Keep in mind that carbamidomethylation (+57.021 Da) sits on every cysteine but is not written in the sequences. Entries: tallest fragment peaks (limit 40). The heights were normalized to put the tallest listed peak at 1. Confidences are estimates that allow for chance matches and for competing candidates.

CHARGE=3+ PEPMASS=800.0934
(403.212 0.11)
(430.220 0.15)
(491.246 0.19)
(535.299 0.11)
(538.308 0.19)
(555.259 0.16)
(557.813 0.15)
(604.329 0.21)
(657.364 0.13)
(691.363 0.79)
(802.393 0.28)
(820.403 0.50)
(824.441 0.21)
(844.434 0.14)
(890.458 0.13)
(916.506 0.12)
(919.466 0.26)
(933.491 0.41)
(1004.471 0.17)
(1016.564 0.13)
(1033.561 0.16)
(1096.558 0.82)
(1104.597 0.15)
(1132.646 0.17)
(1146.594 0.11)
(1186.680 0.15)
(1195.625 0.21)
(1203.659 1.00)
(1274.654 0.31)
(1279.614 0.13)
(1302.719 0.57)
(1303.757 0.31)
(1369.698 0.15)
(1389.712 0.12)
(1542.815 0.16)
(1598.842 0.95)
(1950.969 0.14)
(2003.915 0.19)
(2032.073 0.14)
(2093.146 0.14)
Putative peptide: LFLEETKATVAVYLESLQDTK (highly likely, 90%)
Modified residues: none
Chemical formula: C109H176N24O36
Share of listed intensity explained: 55%
Protein match: Apolipoprotein B-100 (APOB, P04114)
Species: Homo sapiens
Explained peaks: y4 = 491.246; y5 = 604.329; y6 = 691.363; y7 = 820.403; y8 = 933.491; y9 = 1096.558; y10 = 1195.625; b9 = 1033.561; b10 = 1132.646; b11 = 1203.659; b12 = 1302.719; y7-H2O = 802.393; y15-H2O++ = 824.441; b7-NH3 = 844.434; b10-H2O++ = 557.813

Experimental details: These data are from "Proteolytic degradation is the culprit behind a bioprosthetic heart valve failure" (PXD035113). The sample was taken from Homo sapiens. Protease: trypsin. Instrument: maXis.